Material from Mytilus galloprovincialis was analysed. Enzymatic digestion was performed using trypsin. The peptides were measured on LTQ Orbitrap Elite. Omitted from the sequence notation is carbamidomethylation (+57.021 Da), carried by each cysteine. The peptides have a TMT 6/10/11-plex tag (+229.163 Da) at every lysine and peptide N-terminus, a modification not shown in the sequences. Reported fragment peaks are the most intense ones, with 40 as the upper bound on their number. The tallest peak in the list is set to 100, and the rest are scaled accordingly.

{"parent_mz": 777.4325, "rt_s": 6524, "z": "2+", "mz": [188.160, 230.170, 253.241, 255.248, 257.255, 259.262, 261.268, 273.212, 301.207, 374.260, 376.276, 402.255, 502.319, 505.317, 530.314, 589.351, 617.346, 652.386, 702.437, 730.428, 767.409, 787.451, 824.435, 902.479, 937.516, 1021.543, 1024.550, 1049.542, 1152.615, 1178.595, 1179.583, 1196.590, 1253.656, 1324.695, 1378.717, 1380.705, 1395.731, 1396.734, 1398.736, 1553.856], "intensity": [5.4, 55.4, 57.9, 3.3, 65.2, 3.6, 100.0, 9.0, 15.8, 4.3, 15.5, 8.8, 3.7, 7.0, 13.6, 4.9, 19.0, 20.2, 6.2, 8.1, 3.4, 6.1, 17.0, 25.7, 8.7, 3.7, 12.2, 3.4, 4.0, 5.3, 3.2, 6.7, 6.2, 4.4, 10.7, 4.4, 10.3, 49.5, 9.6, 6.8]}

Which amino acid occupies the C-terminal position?
Lysine, i.e. K.

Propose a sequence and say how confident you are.
1) ATQSLGDFEK	firm, 99%

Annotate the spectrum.
tag ion at 230.17, a1 at 273.21, b1 at 301.21, a2 at 374.26, y1 at 376.28, b2 at 402.26, a3 at 502.32, y2 at 505.32, b3 at 530.31, a4 at 589.35, b4 at 617.35, y3 at 652.39, a5 at 702.44, b5 at 730.43, y4 at 767.41, b6 at 787.45, y5 at 824.44, b7 at 902.48, y6 at 937.52, y7 at 1024.55, b8 at 1049.54, y8 at 1152.62, b9 at 1178.60, y9 at 1253.66, parent at 1553.86

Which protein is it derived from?
Arachidonate 5-lipoxygenase (MGAL_10B013732, A0A8B6G4S8), residues 674 to 683 (not unique: other genes encoding it, 2).

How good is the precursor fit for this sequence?
Theoretical m/z 777.4324; mass error +0.1 ppm.

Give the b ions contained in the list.
b1, b2, b3, b4, b5, b6, b7, b8 and b9.